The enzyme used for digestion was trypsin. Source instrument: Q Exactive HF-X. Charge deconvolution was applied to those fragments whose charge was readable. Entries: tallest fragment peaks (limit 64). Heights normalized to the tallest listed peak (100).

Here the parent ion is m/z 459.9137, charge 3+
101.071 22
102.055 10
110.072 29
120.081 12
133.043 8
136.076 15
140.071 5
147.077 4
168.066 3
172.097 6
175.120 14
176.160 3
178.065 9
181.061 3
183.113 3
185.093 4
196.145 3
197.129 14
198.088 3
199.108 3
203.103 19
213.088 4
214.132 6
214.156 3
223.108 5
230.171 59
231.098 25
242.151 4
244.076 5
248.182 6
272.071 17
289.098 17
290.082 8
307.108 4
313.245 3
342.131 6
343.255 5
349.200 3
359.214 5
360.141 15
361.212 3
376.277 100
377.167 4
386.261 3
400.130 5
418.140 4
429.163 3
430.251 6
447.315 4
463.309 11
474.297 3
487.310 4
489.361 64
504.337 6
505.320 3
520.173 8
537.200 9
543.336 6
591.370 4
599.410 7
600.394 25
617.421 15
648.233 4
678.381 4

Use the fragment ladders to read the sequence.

The precursor appears at m/z 459.9137 with charge 3+; its neutral mass is 1376.719 Da.

Take water plus a proton (19.018) as the start and read the y series from the C-terminus:
y1 376.277: +357.259 = K(+229.16)
y2 489.361: +113.084 = L/I
y3 617.421: +128.060 = Q
Final y -> MH+: 760.31 = a gap, not read here

The b series is read from the N-terminus and starts from a proton (1.007):
b2 231.098: +230.091 = maybe E + T, or M + V; order not shown
b3 360.141: +129.043 = E
b4 520.173: +160.032 = C(+57.02)
b5 648.233: +128.060 = Q

Across the two ladders, b 648.233 to the complement of y 617.421: 113.08 = L/I

From these steps alone: <gap 230.091>EC[Carbamidomethyl]QLQLK[TMT6plex]. Each L may be isoleucine.

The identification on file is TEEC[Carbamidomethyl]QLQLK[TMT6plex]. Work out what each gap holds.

230.091: TE, 230.090 by calculation
The whole peptide comes to 1376.717 Da, against 1376.719 measured.

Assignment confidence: high
Interpreted peaks:
101.071: immonium Q
102.055: immonium E
133.043: immonium C(cam)
203.103: a2
213.088: b2-H2O
214.156: internal-QL-CO
230.171: tag ion
231.098: b2
242.151: internal-QL
272.071: internal-EC[Carbamidomethyl]-H2O
289.098: internal-C[Carbamidomethyl]Q
290.082: internal-EC[Carbamidomethyl]
342.131: b3-H2O
360.141: b3
376.277: y1
400.130: internal-EC[Carbamidomethyl]Q-H2O
418.140: internal-EC[Carbamidomethyl]Q
489.361: y2
520.173: b4
599.410: y3-H2O
600.394: y3-NH3
617.421: y3
648.233: b5